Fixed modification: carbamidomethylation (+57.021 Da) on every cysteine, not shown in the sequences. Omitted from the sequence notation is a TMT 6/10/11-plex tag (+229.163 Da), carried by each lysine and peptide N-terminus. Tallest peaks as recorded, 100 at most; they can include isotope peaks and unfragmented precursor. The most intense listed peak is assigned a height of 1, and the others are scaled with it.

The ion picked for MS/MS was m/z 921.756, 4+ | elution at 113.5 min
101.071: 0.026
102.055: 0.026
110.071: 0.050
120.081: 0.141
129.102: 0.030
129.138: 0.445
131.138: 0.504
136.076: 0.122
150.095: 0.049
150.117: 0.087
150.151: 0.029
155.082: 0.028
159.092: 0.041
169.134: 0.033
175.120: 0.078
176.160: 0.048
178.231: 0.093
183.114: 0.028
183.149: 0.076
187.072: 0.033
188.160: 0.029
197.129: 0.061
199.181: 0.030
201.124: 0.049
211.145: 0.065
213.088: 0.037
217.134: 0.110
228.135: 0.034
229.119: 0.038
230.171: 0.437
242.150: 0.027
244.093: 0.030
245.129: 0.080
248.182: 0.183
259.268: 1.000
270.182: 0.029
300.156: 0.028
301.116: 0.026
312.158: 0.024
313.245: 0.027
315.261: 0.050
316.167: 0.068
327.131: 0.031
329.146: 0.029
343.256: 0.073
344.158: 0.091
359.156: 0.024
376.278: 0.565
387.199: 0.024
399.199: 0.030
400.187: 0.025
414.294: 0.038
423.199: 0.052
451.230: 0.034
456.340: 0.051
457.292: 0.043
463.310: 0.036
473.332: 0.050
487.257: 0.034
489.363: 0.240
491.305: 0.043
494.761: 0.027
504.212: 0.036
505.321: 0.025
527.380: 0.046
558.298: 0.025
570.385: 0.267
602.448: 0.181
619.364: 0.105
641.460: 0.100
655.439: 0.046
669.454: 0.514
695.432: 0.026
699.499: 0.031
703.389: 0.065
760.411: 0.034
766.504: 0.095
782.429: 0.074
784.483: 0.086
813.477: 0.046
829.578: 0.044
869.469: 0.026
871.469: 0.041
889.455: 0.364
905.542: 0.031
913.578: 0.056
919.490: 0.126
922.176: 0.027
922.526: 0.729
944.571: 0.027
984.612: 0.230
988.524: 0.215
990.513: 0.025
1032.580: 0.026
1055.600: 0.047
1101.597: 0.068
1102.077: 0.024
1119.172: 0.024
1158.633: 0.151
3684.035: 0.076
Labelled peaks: 376.278 = y(1) +K; 491.305 = y(2) +D; 619.364 = y(4) +GA; 782.429 = y(5) +Y; 919.490 = y(6) +H; 1032.580 = y(7) +I; 703.389 = b(5); 760.411 = b(6) +G; 889.455 = b(7) +E; 988.524 = b(8) +V; 1101.597 = b(9) +I; 1158.633 = b(10) +G; 3684.035 = precursor; 244.093 = internal GAD; 270.182 = internal VIG; 300.156 = internal IGE; 301.116 = internal GEN; 329.146 = internal AQE; 400.187 = internal GENV; 101.071 = imm(Q); 102.055 = imm(E); 110.071 = imm(H); 136.076 = imm(Y); 230.171 = tag ion; 129.138 = tag reporter; 131.138 = tag reporter
Top hit: TISGDGEVIGVLIGENVQSIAQELIHYGADK (90%)
Elemental formula: C157[13C]8H269N39[15N]2O53
Theoretical neutral mass: 3682.9824 Da
Cleavages seen: 12 of 30

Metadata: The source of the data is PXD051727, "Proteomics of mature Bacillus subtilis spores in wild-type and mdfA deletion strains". The biological source of the sample is Bacillus subtilis PY79. Proteolysis was carried out with trypsin. Spectrometer: Orbitrap Fusion.